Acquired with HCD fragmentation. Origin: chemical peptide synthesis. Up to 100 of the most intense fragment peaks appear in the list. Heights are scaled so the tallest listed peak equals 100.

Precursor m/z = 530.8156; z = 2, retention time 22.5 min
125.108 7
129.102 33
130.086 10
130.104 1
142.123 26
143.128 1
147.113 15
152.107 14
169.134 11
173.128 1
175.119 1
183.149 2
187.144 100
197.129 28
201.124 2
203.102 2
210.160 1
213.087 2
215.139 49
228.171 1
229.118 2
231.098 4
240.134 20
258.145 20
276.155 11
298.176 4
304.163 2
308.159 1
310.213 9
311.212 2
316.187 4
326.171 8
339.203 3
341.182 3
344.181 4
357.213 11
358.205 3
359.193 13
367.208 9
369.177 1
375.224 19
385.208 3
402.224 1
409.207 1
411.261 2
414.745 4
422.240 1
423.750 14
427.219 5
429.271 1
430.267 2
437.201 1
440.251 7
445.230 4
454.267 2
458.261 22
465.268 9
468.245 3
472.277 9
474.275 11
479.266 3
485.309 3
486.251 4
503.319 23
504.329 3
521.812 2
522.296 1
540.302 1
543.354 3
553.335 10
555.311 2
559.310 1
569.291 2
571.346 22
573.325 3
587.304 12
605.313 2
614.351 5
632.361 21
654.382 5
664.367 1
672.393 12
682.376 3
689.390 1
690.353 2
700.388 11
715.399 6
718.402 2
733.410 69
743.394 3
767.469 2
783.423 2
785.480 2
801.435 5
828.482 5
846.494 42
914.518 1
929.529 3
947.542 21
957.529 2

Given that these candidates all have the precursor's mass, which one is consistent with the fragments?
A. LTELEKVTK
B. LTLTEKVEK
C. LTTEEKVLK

B, sequence LTLTEKVEK. Per candidate, the matched b and y ions number 8 for A, 15 for B and 10 for C.

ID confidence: confident, 99%
Peak identities: 129.102 -> y1-H2O, 130.086 -> y1-NH3, 130.104 -> y1-H2O iso1, 147.113 -> y1, 187.144 -> a2, 197.129 -> b2-H2O, 201.124 -> internal VE-CO, 203.102 -> internal TE-CO, 213.087 -> internal TE-H2O, 215.139 -> b2, 228.171 -> internal KV, 229.118 -> internal VE, 231.098 -> internal TE, 258.145 -> y2-H2O, 276.155 -> y2, 298.176 -> internal TLT-H2O, 310.213 -> b3-H2O, 316.187 -> internal TLT, 326.171 -> internal LTE-H2O, 341.182 -> internal TEK-H2O, 344.181 -> internal LTE, 357.213 -> y3-H2O, 358.205 -> y6-H2O^2, 359.193 -> internal TEK, 367.208 -> y6^2, 375.224 -> y3, 411.261 -> b4-H2O, 414.745 -> y7-H2O^2, 423.750 -> y7^2, 429.271 -> b4, 445.230 -> internal TLTE, 458.261 -> internal TEKV, 465.268 -> y8-H2O^2, 472.277 -> internal LTEK, 474.275 -> y8^2, 485.309 -> y4-H2O, 503.319 -> y4, 521.812 -> prec-H2O^2, 540.302 -> b5-H2O, 614.351 -> y5-H2O, 632.361 -> y5, 715.399 -> y6-H2O, 733.410 -> y6, 767.469 -> b7-H2O, 785.480 -> b7, 828.482 -> y7-H2O, 846.494 -> y7, 914.518 -> b8, 929.529 -> y8-H2O, 947.542 -> y8